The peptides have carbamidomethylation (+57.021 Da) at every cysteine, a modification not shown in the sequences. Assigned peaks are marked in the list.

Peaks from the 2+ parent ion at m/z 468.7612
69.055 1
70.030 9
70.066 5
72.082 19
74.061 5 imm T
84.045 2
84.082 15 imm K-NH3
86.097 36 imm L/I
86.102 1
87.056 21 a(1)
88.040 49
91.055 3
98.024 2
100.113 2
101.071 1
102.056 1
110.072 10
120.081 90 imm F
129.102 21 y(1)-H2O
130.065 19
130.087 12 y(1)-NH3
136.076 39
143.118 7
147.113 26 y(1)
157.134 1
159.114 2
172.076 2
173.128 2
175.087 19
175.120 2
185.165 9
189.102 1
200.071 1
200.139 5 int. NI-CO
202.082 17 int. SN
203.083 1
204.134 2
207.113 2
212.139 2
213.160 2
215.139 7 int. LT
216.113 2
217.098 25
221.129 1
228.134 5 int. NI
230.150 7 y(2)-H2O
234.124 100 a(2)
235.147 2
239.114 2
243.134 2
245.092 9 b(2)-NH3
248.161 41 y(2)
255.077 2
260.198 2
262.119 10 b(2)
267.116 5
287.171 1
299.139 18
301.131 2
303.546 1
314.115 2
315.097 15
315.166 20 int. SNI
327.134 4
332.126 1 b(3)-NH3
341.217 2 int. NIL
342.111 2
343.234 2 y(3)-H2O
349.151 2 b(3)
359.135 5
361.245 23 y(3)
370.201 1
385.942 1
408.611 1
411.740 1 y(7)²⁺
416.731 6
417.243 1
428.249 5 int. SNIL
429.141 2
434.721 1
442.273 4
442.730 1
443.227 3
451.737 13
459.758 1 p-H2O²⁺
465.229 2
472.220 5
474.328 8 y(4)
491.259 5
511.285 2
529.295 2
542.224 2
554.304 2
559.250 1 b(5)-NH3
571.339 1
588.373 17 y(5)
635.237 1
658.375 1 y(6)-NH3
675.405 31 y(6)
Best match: NFSNILTK
Chance of being right: 0.99
Modified residues: none; Elemental formula: C42H69N11O13; Precursor error: +0.2 ppm; Matched intensity: 60%; Backbone bonds with an ion: 7 of 7; Order not shown by the fragments: none

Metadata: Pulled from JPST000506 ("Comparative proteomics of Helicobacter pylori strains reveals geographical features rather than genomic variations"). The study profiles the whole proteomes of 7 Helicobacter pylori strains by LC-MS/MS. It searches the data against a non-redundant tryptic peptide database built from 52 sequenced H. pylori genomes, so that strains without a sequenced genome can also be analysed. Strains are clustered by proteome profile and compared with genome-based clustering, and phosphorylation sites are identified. Recorded for this sample: organism: Helicobacter pylori. Digestion enzyme: trypsin.